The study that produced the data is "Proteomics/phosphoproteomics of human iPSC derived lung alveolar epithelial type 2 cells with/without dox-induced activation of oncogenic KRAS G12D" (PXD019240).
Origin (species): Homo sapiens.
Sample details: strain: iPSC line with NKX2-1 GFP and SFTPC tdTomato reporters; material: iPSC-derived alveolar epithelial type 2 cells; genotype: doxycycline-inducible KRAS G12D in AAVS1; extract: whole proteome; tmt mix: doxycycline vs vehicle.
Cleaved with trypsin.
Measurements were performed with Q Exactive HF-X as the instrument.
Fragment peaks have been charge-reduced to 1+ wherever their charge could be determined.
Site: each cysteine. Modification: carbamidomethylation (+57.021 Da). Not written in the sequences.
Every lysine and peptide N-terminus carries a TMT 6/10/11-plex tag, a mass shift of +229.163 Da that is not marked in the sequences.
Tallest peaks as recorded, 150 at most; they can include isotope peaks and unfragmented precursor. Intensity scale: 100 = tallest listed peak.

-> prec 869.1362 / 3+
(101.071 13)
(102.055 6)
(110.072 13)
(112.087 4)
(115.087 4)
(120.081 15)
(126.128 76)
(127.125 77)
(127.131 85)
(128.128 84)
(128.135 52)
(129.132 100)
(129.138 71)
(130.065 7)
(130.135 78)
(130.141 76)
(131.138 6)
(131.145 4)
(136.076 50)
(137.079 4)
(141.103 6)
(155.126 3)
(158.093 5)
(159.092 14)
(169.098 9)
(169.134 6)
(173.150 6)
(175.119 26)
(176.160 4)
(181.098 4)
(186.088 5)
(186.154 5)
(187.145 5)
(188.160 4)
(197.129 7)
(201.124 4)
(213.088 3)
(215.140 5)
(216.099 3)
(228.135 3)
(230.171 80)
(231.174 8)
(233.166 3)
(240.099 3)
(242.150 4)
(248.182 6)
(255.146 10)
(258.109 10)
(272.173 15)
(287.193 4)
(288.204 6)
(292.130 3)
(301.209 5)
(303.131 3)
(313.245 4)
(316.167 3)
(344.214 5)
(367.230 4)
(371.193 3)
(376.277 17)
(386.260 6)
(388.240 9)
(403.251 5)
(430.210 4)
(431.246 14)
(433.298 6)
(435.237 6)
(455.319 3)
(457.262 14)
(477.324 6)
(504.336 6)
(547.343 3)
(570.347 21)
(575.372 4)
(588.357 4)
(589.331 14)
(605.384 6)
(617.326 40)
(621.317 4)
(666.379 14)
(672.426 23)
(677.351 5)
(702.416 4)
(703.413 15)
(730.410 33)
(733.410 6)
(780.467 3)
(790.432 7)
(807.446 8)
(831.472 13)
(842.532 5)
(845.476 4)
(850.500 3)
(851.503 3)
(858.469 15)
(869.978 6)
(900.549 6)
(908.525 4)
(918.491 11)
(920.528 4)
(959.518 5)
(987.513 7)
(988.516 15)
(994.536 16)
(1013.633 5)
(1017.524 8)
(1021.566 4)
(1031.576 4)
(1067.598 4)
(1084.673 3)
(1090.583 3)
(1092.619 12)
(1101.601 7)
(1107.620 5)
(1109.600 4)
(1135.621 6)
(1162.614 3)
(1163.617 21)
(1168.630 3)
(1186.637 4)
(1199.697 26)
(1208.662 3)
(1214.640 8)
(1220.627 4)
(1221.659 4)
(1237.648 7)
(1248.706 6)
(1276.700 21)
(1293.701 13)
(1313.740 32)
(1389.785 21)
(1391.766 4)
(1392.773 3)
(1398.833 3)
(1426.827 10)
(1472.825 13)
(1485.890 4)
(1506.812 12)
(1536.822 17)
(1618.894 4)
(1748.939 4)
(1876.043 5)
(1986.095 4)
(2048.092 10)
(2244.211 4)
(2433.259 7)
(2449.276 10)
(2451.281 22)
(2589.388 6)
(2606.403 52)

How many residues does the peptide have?
18 residues.

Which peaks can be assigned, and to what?
175.119 is y1; 272.173 is y2; 435.237 is y3; 621.317 is y4; 1092.619 is y6; 1221.659 is y7; 1391.766 is y9; 1618.894 is y11; 287.193 is b1; 344.214 is b2; 431.246 is b3; 617.326 is b4; 730.410 is b5; 858.469 is b6; 987.513 is b7; 1214.640 is b9; 158.093 is y1-17; 255.146 is y2-17; 403.251 is a3; 589.331 is a4; 702.416 is a5; 959.518 is a7; 1186.637 is a9; 371.193 is IQE internal; 101.071 is Imm-Q; 102.055 is Imm-E; 112.087 is Imm-R-17; 136.076 is Imm-Y; 159.092 is Imm-W; 230.171 is cleaved tag; 126.128 is reporter; 127.125 is reporter; 127.131 is reporter; 128.128 is reporter; 128.135 is reporter; 129.132 is reporter; 129.138 is reporter; 130.135 is reporter; 130.141 is reporter; 131.138 is reporter; 131.145 is reporter; 137.079 is Imm-Y iso1; 231.174 is cleaved tag iso1; 1392.773 is y9 iso1

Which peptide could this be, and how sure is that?
1) GGSWIQEINVAEKNWYPR	99%

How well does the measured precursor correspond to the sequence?
By calculation the m/z is 869.1358, which means an error of +0.5 ppm.

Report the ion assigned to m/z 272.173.
The m/z 272.173 peak is y2, meaning the last 2 residues (PR), charge 1+.